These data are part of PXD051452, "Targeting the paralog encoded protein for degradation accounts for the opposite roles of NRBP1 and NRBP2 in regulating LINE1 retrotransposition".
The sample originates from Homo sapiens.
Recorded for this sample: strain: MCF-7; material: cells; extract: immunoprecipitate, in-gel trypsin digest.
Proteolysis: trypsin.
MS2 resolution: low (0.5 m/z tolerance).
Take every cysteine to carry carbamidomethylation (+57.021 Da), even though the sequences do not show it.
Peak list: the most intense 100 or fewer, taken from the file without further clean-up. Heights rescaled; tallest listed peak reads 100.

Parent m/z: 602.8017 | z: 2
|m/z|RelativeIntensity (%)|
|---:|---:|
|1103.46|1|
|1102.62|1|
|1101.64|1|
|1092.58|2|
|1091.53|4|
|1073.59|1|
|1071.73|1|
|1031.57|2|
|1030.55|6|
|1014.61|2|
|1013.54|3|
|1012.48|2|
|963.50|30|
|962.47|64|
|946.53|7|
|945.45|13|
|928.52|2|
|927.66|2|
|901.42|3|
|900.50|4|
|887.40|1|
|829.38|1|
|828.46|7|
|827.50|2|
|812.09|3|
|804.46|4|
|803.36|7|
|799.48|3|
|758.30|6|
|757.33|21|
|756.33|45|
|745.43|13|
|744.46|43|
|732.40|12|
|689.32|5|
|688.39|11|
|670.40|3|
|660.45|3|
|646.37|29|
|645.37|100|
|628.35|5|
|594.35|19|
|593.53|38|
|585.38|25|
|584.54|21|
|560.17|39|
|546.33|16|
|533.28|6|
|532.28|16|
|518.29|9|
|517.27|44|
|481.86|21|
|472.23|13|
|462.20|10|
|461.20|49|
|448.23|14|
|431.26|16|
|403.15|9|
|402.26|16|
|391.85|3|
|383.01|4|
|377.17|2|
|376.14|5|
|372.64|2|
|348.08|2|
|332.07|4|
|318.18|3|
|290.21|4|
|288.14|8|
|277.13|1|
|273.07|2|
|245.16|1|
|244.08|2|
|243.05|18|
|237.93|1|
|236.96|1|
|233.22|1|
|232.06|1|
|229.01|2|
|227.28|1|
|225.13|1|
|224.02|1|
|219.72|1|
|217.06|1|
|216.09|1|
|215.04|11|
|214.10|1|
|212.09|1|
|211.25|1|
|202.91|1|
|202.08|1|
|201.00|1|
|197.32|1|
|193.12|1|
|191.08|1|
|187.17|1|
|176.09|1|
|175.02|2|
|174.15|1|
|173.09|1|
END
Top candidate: LEW[Dioxidation]VQDNIR - 90%
Precursor error: +0.4 ppm | Bonds covered: 8 of 8 | Precursor neutral mass: 1203.589 Da | Residues the ladder does not order: none
Assignments:
  175.02 y1
  288.14 y2
  402.26 y3
  517.27 y4
  645.37 y5
  744.46 y6
  962.47 y7
  481.86 y7++
  1091.53 y8
  546.33 y8++
  243.05 b2
  461.20 b3
  560.17 b4
  688.39 b5
  803.36 b6
  1030.55 b8
  628.35 y5-NH3
  945.45 y7-NH3
  670.40 b5-H2O
  900.50 b7-NH3
  1013.54 b8-NH3
  215.04 a2
  532.28 a4
  593.53 precursor-H2O++
  462.20 b3 13C
  518.29 y4 13C
  646.37 y5 13C
  689.32 b5 13C
  745.43 y6 13C
  804.46 b6 13C
  946.53 y7-NH3 13C
  963.50 y7 13C
  1014.61 b8-NH3 13C
  1031.57 b8 13C
  1092.58 y8 13C